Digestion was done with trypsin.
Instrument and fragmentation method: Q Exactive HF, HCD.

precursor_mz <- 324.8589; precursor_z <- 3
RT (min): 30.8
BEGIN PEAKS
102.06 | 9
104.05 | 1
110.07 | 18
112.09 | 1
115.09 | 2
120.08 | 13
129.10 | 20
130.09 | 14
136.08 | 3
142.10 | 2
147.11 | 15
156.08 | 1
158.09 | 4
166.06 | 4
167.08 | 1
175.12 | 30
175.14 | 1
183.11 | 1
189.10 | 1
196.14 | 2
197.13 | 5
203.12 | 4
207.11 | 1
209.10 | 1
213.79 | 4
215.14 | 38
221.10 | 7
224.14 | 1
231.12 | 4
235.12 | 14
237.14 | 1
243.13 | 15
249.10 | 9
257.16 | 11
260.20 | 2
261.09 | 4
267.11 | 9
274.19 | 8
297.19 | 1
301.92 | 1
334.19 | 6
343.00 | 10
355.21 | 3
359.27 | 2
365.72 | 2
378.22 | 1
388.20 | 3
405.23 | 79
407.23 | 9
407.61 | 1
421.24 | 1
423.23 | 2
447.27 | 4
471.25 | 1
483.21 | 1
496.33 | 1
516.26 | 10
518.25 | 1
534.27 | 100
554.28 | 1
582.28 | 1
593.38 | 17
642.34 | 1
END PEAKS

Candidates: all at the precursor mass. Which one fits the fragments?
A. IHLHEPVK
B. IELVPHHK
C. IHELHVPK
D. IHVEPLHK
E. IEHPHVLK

Which one? E, IEHPHVLK. How many b and y ions does each candidate match? 1 for A, 3 for B, 3 for C, 1 for D and 8 for E.

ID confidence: firm, 99%
Fragment ions: 147.11 -> y1 +K, 260.20 -> y2 +L, 359.27 -> y3 +V, 496.33 -> y4 +H, 593.38 -> y5 +P, 297.19 -> y5²⁺, 365.72 -> y6²⁺ +H, 243.13 -> b2 +IE, 129.10 -> y1-H2O, 130.09 -> y1-NH3, 421.24 -> y7-H2O²⁺, 215.14 -> a2, 334.19 -> int(PHV), 447.27 -> int(PHVL), 471.25 -> int(HPHV), 102.06 -> imm E, 110.07 -> imm H